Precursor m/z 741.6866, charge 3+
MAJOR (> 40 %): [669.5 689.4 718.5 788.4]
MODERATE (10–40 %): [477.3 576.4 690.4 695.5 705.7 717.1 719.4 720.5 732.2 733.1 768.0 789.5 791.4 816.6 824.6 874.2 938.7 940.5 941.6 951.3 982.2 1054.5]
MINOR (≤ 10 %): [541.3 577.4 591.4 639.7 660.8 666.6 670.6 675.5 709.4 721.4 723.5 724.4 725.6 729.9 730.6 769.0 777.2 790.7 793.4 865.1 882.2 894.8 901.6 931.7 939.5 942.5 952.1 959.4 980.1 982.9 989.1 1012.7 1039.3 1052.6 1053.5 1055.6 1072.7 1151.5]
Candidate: FVDDPGC[Carbamidomethyl]TC[Carbamidomethyl]VGNLVLDLSGGK
Est. probability: 99%
Modifications: carbamidomethylation on C7 and carbamidomethylation on C9 | Formula: C94H151N25O33S2 | Precursor mass error: +1.4 ppm | Matched intensity: 53% | Bond coverage: 13 of 20 | Measured neutral mass: 2222.038 Da
Peaks accounted for:
| m/z | ion |
|---|---|
| 576.4 | y6 |
| 689.4 | y7 +L |
| 788.4 | y8 +V |
| 901.6 | y9 +L |
| 1072.7 | y11 +GN |
| 666.6 | y13²⁺ +C[Carbamidomethyl]V |
| 717.1 | y14²⁺ +T |
| 874.2 | y17²⁺ +PGC[Carbamidomethyl] |
| 931.7 | y18²⁺ +D |
| 989.1 | y19²⁺ +D |
| 477.3 | b4 |
| 791.4 | b7 +PGC[Carbamidomethyl] |
| 1052.6 | b9 +TC[Carbamidomethyl] |
| 1151.5 | b10 +V |
| 718.5 | b13²⁺ +GNL |
| 768.0 | b14²⁺ +V |
| 824.6 | b15²⁺ +L |
| 938.7 | b17²⁺ +DL |
| 982.2 | b18²⁺ +S |
| 690.4 | y7 13C |
| 789.5 | y8 13C |

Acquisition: The biological material was derived from Magallana gigas. Sample details: material: gill mitochondria; extract: phosphoprotein-enriched mitochondrial proteins. enzyme=trypsin. Fragment masses are of low resolution, good to about 0.5 m/z.